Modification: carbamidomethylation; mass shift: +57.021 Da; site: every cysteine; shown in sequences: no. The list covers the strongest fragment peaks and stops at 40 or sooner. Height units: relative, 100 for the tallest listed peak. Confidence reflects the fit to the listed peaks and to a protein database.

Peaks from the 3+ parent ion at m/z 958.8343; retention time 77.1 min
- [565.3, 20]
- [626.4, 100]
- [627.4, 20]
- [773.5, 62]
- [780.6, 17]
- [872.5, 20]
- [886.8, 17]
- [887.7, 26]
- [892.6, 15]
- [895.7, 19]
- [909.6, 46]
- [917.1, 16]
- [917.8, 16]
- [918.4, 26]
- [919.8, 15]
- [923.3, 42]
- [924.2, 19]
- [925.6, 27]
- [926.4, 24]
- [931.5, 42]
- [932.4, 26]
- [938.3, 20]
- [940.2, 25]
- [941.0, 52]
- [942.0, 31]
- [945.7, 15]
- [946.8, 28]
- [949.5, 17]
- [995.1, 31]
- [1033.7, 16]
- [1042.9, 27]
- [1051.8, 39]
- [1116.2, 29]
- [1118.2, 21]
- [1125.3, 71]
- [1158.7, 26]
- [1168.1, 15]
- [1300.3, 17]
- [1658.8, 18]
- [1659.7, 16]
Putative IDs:
1. AGTCTTPIQITSSQLVSNEIFPPSVVK [low, 60%]
Neutral mass: 2873.481 Da
Peaks accounted for:
y6+ 626.4
b21++ 1125.3
y7+ 773.5
b20++ 1051.8
b19++ 995.1
b21-H2O++ 1116.2
y6+ M+1 627.4
y10++ 565.3
b16+ 1658.8
y8+ 886.8
b15++ 780.6
b16+ M+1 1659.7

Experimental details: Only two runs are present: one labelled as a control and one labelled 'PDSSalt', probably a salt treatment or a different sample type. Cleaved with trypsin. Fragmentation by CID. Fragment tolerance: 0.5 m/z.